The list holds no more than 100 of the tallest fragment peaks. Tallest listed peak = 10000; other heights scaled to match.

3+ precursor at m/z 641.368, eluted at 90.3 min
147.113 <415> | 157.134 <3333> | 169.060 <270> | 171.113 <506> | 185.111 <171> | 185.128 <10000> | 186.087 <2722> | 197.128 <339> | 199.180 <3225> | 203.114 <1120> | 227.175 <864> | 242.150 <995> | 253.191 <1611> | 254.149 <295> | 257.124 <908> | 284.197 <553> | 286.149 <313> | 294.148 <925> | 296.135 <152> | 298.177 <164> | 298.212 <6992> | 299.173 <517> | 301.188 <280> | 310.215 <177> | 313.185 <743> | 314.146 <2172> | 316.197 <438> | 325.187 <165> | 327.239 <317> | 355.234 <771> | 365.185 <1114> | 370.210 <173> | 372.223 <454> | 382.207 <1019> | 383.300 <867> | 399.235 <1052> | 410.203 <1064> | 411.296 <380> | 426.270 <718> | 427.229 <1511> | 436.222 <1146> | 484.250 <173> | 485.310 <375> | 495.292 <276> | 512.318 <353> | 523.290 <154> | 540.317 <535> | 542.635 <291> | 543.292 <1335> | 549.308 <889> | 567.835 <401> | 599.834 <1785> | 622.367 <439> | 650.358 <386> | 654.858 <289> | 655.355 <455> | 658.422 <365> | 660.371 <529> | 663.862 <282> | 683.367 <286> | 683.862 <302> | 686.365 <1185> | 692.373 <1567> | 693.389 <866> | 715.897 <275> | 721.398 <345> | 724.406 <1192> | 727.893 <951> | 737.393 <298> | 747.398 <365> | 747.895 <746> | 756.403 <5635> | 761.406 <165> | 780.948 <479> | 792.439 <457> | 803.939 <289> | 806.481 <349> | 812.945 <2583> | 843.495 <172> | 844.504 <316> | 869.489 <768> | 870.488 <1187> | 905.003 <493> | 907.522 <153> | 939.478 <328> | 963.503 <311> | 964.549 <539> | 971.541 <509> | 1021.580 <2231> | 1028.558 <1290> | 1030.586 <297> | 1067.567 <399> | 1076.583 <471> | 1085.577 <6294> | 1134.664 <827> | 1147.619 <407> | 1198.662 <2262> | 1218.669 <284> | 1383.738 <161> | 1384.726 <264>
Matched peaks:
147.113 y1 +K
294.148 y2 +M[Oxidation]
365.185 y3 +A
436.222 y4 +A
549.308 y5 +L
686.365 y6 +H
870.488 y8 +LA
971.541 y9 +T
1028.558 y10 +G
1085.577 y11 +G
543.292 y11(2+)
1198.662 y12 +I
599.834 y12(2+)
663.862 y13(2+) +Q
1383.738 y14 +G
692.373 y14(2+)
727.893 y15(2+) +A
756.403 y16(2+) +G
812.945 y17(2+) +I
869.489 y18(2+) +L
905.003 y19(2+) +A
185.128 b2 +IA
298.212 b3 +L
411.296 b4 +I
301.188 y3-CH4SO
372.223 y4-CH4SO
485.310 y5-CH4SO
622.367 y6-CH4SO
427.229 y8-NH3(2+)
1021.580 y11-CH4SO
1067.567 y11-H2O
1134.664 y12-CH4SO
567.835 y12-CH4SO(2+)
654.858 y13-H2O(2+)
655.355 y13-NH3(2+)
660.371 y14-CH4SO(2+)
683.367 y14-H2O(2+)
683.862 y14-NH3(2+)
724.406 y16-CH4SO(2+)
747.398 y16-H2O(2+)
747.895 y16-NH3(2+)
780.948 y17-CH4SO(2+)
803.939 y17-H2O(2+)
157.134 a2
383.300 a4
171.113 int(IG)
186.087 int(GQ)
199.180 int(LI-CO)
227.175 int(LI)
242.150 int(QI)
257.124 int(AGQ)
284.197 int(LIG)
299.173 int(GQI)
314.146 int(GAGQ)
355.234 int(ALIG)
370.210 int(AGQI)
Best match: IALIGAGQIGGTLAHLAAM[Oxidation]K (very strong)
Formula: C85H148N24O24S | Matched intensity: 81% | Bond coverage: 18 of 19 | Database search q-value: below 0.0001 | Measured neutral mass: 1921.082 Da | Order taken from the database: L13-A14

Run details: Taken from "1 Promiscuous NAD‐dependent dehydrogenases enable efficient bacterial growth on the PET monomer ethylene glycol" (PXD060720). The sample under study is from Paracoccus denitrificans SD1. Conditions of this sample: material: cells. For digestion, trypsin was used. Acquisition details: instrument Orbitrap Exploris 480, fragmentation HCD.